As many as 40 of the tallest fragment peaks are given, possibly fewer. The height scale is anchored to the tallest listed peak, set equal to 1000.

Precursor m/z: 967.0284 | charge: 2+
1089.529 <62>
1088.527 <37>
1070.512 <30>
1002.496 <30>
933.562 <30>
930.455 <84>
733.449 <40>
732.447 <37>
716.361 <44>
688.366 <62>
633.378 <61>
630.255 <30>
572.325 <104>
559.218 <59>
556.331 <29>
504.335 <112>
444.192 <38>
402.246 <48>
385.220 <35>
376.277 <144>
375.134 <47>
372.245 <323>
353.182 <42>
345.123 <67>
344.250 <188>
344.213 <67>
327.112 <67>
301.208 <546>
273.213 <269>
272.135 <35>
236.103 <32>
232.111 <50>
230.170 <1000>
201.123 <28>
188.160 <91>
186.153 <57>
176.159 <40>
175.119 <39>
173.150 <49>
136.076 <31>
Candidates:
- (tmt)-AAPSC(cam)VDASIVEQK(tmt) 99%
Formula: C77[13C]8H143N19[15N]2O27S
Calculated mass: 1932.0392 Da
Explained intensity: 79%
Bond coverage: 10 of 13
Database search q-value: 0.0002
Protein's organism: Rattus norvegicus
Order not shown by the fragments: P3-S4, V6-D7, A8-S9
Ions assigned: internal SI (201.123), cleaved tag (230.170), a1+ (273.213), b1+ (301.208), internal PSC(cam)-H2O (327.112), a2+ (344.250), internal PSC(cam) (345.123), b2+ (372.245), internal C(cam)VD (375.134), y1+ (376.277), internal PSC(cam)V (444.192), y2+ (504.335), b4+ (556.331), internal PSC(cam)VD (559.218), internal PSC(cam)VDA (630.255), y3+ (633.378), a5+ (688.366), b5+ (716.361), y4+ (732.447), b7+ (930.455), b9-H2O+ (1070.512), b9+ (1088.527)

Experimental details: The sample originates from Rattus norvegicus. Experimental condition: material: whole brain. The protease here was trypsin. Fragmentation was carried out by HCD, with Orbitrap Fusion as the instrument.